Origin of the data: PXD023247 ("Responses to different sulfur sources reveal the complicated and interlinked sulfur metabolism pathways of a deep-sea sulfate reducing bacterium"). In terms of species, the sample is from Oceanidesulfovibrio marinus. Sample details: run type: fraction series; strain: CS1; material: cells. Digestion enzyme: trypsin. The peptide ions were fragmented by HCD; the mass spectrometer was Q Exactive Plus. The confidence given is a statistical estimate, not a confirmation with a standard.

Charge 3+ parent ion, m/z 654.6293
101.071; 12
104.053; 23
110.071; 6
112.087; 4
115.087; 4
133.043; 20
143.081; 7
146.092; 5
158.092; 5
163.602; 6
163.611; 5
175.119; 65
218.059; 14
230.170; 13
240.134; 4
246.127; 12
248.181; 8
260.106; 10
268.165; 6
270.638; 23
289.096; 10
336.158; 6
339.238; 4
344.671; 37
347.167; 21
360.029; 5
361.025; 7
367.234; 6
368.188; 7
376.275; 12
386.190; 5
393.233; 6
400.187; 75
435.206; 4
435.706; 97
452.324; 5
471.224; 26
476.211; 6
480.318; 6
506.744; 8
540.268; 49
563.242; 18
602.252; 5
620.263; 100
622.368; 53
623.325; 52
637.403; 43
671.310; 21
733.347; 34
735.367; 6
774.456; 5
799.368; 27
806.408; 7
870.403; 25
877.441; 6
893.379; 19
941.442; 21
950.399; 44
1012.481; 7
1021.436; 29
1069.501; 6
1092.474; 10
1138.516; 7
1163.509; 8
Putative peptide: [TMT6plex]-YM[Oxidation]MQAAAGC[Carbamidomethyl]IGSEGDR
Chance of being right: 99%
Calculated monoisotopic mass: 1960.8644 Da | Mass error: +0.8 ppm | Intensity explained: 55% | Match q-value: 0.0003 | Taxon: Oceanidesulfovibrio marinus | Observed mass: 1960.866 Da
Marked peaks:
m/z 101.071: Q immonium
m/z 104.053: M immonium
m/z 112.087: R-17 immonium
m/z 115.087: AA-28 internal
m/z 133.043: C(cam) immonium
m/z 143.081: AA internal
m/z 158.092: y(1)-17
m/z 175.119: y(1)
m/z 218.059: GC[Carbamidomethyl] internal
m/z 230.170: whole tag
m/z 260.106: MQ internal
m/z 289.096: AGC[Carbamidomethyl] internal
m/z 347.167: y(3)
m/z 393.233: b(1)
m/z 476.211: y(4)
m/z 540.268: b(2)
m/z 563.242: y(5)
m/z 602.252: y(6)-18
m/z 620.263: y(6)
m/z 671.310: b(3)
m/z 733.347: y(7)
m/z 735.367: b(4)-64
m/z 799.368: b(4)
m/z 806.408: b(5)-64
m/z 870.403: b(5)
m/z 877.441: b(6)-64
m/z 893.379: y(8)
m/z 941.442: b(6)
m/z 950.399: y(9)
m/z 1012.481: b(7)
m/z 1021.436: y(10)
m/z 1069.501: b(8)
m/z 1092.474: y(11)
m/z 1163.509: y(12)